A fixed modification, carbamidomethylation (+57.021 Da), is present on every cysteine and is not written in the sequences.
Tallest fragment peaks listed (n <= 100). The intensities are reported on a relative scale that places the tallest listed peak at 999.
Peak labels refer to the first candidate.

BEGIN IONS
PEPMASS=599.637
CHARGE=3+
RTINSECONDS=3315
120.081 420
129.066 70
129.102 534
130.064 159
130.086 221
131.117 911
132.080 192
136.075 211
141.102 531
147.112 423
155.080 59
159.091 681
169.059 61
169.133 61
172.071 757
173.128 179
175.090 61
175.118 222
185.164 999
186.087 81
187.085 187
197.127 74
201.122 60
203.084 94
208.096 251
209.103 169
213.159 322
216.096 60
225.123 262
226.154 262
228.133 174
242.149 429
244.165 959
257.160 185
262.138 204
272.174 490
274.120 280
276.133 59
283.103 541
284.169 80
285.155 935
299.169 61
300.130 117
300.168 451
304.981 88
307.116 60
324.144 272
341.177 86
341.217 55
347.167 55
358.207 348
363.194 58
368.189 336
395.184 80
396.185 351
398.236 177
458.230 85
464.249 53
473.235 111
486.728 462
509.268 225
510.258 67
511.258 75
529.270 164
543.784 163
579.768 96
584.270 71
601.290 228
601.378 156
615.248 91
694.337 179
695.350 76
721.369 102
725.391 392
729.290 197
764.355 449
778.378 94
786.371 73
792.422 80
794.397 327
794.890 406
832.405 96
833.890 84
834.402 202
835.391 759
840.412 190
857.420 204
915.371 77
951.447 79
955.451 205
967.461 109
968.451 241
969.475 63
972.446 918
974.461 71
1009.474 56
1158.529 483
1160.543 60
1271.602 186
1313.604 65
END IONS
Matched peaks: 147.112 (y1), 244.165 (y2), 358.207 (y3), 473.235 (y4), 601.290 (y5), 764.355 (y6), 835.391 (y7), 972.446 (y8), 486.728 (y8^2+), 1158.529 (y9), 579.768 (y9^2+), 1271.602 (y10), 778.378 (y13^2+), 242.149 (b2), 299.169 (b3), 129.102 (y1-H2O), 130.086 (y1-NH3), 226.154 (y2-H2O), 341.177 (y3-NH3), 584.270 (y5-NH3), 225.123 (b2-NH3), 396.185 (b4-NH3), 509.268 (b5-NH3), 285.155 (GNL internal), 300.130 (QGN internal), 341.217 (NLL internal), 395.184 (WHA internal), 398.236 (GNLL internal), 136.075 (Y immonium), 159.091 (W immonium)
Candidate: IQGNLLWHAYQDNPK 0.99
Theoretical neutral mass: 1795.9006 Da; Backbone bonds with an ion: 12 of 14; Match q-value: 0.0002; Order not fixed by the main ion series: I1-Q2, N4-L5
Apparently also in the isolation window: LWMAAMQQDPVASSHK (3+, m/z 600.62): 284.169 (y2), 300.168 (b2), 458.230 (y4), 529.270 (y5), 725.391 (y7), 840.412 (y8)

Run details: The sample analysed here came from Mus musculus. The sample: material: male germ cells; fraction: fraction 4. Proteolytic enzyme: trypsin. Mass spectrometer: Q Exactive HF. Fragmentation method: HCD.